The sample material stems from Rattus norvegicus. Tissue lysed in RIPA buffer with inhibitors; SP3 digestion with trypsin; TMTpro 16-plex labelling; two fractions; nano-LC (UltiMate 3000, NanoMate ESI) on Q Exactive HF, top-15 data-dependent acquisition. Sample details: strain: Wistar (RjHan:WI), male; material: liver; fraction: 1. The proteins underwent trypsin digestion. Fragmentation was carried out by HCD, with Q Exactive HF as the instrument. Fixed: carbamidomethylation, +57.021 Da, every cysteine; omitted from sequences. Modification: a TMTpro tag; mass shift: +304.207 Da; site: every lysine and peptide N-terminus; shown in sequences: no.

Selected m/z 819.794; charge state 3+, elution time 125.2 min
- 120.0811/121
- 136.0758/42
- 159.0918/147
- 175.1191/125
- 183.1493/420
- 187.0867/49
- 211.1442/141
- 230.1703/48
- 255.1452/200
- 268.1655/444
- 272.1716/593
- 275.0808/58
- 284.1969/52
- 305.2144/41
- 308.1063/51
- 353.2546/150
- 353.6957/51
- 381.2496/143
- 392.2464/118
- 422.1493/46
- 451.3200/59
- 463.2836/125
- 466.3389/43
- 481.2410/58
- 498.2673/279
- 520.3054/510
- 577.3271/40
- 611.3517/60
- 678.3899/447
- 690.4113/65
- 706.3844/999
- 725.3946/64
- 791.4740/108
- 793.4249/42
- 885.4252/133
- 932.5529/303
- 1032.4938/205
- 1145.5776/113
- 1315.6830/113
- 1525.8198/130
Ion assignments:
175.12 y1 +R
272.17 y2 +P
498.27 y4 +PE
611.35 y5 +L
725.39 y6 +N
885.43 y7 +C
1032.49 y8 +F
1145.58 y9 +L
1315.68 y11 +GL
1525.82 y13 +PI
392.25 b1 +S
463.28 b2 +A
520.31 b3 +G
706.38 b4 +W
932.55 b6 +II
255.15 y2-17
481.24 y4-17
678.39 a4
183.15 int. IP-28
211.14 int. IP
268.17 int. PIG
275.08 int. CN
284.20 int. IGL
308.11 int. FC
381.25 int. IPIG
422.15 int. FCN
120.08 immonium F
159.09 immonium W
305.21 cleaved tag
Sequence: SAGWIIPIGLLFCNLPEPR
Confidence in the match: high, 99%
Mods: only the fixed ones | Formula: C109[13C]7H182N26[15N]2O28S | Bond coverage: 14 of 18 | Residues the ladder does not order: P7-I8, G9-L10, P16-E17